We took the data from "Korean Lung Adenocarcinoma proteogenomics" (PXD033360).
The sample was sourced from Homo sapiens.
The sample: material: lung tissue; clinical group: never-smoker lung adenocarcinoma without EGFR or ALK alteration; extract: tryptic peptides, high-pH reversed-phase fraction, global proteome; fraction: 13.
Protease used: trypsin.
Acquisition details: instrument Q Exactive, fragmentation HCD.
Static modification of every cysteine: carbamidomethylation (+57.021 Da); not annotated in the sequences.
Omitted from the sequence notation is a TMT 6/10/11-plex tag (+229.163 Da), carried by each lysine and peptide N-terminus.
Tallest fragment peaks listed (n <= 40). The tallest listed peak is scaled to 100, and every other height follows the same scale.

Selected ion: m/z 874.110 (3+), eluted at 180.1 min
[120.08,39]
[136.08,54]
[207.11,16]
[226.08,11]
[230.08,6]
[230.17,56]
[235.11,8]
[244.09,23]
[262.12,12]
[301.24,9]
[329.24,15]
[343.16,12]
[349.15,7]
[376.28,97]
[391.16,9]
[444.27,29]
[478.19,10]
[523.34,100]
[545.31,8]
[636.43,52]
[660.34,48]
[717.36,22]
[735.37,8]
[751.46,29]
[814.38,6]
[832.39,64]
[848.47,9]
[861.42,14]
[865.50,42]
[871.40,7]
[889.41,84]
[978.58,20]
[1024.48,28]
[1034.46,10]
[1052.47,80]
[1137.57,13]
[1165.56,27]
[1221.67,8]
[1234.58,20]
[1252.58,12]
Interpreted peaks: y2 = 523.34, y1 = 376.28, b7 = 889.41, b8 = 1052.47, b6 = 832.39, cleaved tag = 230.17, immonium Y = 136.08, y3 = 636.43, b4 = 660.34, y5 = 865.50, immonium F = 120.08, b2 = 444.27, y4 = 751.46, a8 = 1024.48, b9 = 1165.56, int(NE) = 244.09, b5 = 717.36, b10-H2O = 1234.58, y6 = 978.58, int(SF-CO) = 207.11, b1 = 329.24, a7 = 861.42, a9 = 1137.57, int(FN) = 262.12, b10 = 1252.58, int(LND) = 343.16, int(NE-H2O) = 226.08, int(SFNE) = 478.19, b8-H2O = 1034.46, y5-NH3 = 848.47, a1 = 301.24, int(FNE) = 391.16, int(SF) = 235.11, b3 = 545.31, y8 = 1221.67, b7-H2O = 871.40, int(SFN) = 349.15, int(ND) = 230.08, b6-H2O = 814.38
Peptide: VDTDGN[+0.9840]GYISFNELNDLFK
Confidence: firm
Modifications: deamidation on N6 | Bond coverage: 17 of 18 | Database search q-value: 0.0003 | From protein: Plastin-2 (LCP1, P13796) | Protein positions: 21-39 | Organism: Homo sapiens | Observed mass: 2619.308 Da